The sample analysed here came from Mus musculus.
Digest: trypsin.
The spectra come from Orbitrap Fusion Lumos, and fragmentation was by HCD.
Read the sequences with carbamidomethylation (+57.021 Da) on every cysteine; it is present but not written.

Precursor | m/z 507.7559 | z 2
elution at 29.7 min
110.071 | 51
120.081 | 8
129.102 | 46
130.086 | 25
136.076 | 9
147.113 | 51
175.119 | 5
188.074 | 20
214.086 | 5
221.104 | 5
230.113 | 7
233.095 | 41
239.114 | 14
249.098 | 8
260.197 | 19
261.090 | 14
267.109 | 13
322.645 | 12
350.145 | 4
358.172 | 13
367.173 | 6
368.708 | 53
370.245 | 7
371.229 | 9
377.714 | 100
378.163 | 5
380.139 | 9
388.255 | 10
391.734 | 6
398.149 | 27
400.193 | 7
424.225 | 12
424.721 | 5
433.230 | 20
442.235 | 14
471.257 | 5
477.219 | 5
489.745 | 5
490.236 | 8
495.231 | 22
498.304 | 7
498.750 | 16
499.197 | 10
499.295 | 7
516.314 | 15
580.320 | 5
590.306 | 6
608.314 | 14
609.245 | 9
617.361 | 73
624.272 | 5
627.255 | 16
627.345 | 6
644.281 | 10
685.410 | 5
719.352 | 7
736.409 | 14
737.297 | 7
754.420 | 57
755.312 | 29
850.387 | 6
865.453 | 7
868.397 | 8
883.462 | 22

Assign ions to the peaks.
mz,ion
147.113,y1 +K
260.197,y2 +L
388.255,y3 +Q
617.361,y6 +AAS
754.420,y7 +H
377.714,y7²⁺
261.090,b2 +(+42.01)-M(+15.99)A
398.149,b3 +H
627.255,b6 +AAS
755.312,b7 +Q
378.163,b7²⁺
868.397,b8 +L
129.102,y1-H2O
130.086,y1-NH3
370.245,y3-H2O
371.229,y3-NH3
736.409,y7-H2O
368.708,y7-H2O²⁺
380.139,b3-H2O
609.245,b6-H2O
737.297,b7-H2O
850.387,b8-H2O
233.095,a2
498.750,precursor-H2O²⁺
230.113,AAS internal
358.172,AASQ internal
367.173,HAAS internal
110.071,Imm-H

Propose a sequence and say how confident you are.
(+42.01)-M(+15.99)AHAASQLK
Est. probability: 99%

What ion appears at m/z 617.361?
At m/z 617.361 the ion is y6, which denotes the last 6 residues (AASQLK), charge 1+.

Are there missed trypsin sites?
Zero missed sites.